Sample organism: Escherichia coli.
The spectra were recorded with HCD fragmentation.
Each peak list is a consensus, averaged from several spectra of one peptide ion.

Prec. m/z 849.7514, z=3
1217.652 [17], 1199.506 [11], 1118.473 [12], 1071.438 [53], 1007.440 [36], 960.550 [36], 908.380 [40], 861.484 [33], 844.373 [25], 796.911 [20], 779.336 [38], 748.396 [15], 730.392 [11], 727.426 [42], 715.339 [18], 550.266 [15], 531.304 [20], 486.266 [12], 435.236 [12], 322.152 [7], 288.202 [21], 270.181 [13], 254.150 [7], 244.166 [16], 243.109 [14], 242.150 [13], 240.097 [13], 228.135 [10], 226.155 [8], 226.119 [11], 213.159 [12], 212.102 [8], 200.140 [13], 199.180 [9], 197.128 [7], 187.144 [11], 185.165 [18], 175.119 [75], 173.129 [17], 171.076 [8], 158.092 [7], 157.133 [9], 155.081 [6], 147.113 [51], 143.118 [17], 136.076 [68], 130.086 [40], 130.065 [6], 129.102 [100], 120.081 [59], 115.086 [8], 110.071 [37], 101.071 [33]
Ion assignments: [(175.119, "y1 +R"), (322.152, "y2 +M(ox)"), (435.236, "y3 +L"), (550.266, "y4 +D"), (779.336, "y6 +ND"), (908.380, "y7 +E"), (1071.438, "y8 +Y"), (1199.506, "y9 +Q"), (748.396, "b7"), (861.484, "b8 +I"), (960.550, "b9 +V"), (531.304, "b10++ +T"), (158.092, "y1-NH3"), (486.266, "y4-CH4SO"), (715.339, "y6-CH4SO"), (844.373, "y7-CH4SO"), (1007.440, "y8-CH4SO"), (730.392, "b7-H2O"), (1217.652, "b12-H2O"), (101.071, "imm Q"), (136.076, "imm Y")]
Rank 1: KYAAQVSIVTSSLQYENDDLM(ox)R 0.98
Modifications: oxidation on M21
Formula: C109H175N29O39S
Calculated mass: 2546.2323 Da
Backbone bonds with an ion: 12 of 21
Organism: Escherichia coli
Residues the ladder does not order: K1-S7, S11-L13, N17-D18